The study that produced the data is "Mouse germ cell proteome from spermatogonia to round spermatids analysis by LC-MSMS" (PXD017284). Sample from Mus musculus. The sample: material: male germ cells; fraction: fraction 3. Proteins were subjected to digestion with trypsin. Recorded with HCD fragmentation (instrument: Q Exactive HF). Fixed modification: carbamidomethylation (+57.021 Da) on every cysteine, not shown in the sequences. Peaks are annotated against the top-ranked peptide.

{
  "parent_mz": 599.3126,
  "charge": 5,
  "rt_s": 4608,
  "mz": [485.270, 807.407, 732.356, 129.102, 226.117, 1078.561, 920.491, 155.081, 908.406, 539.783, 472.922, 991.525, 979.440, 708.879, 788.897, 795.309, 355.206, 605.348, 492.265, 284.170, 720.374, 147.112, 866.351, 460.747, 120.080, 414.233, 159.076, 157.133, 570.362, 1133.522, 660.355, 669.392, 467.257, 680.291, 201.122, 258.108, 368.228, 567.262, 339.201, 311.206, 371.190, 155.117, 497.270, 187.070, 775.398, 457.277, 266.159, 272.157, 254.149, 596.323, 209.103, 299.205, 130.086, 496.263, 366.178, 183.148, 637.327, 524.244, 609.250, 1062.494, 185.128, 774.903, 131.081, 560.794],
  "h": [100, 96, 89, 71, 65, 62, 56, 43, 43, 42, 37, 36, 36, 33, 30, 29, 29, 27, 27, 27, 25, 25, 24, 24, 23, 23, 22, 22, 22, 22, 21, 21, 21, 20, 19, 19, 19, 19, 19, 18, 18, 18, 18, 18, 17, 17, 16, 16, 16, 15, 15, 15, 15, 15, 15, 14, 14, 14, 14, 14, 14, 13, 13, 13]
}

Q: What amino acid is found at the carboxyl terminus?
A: Lysine (K).

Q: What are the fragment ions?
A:
485.27: b5
807.41: y7
732.36: b15++
129.10: y1-H2O
226.12: internal PGA
1078.56: y10
920.49: y8
155.08: internal PG
539.78: y10++
472.92: y14+++
991.53: y9
708.88: y14++
788.90: b16++
355.21: y3
605.35: y5
492.27: y4
284.17: y2
720.37: y6
147.11: y1
460.75: y8++
414.23: b4
159.08: internal SA
157.13: internal AL-CO
660.36: y13++
669.39: b7
467.26: b5-H2O
201.12: internal LS
258.11: internal ADA
339.20: internal LPGA
371.19: internal ADAL
497.27: internal PGALSA
187.07: internal AD
457.28: a5
266.16: y2-H2O
272.16: internal ALS
254.15: internal ALS-H2O
596.32: y11++
209.10: internal HA
299.21: b3
130.09: y1-NH3
496.26: y9++
366.18: internal HLD
185.13: internal AL
131.08: internal SA-CO
560.79: b12++

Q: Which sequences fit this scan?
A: KVADALAN(deam)AAGHLDDLPGALSALSDLHAHK
Conf.: 85%
Other possibilities: anything else 15%

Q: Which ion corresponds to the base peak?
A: The signal at m/z 485.270 corresponds to b5, namely the first 5 residues (KVADA), charge 1+.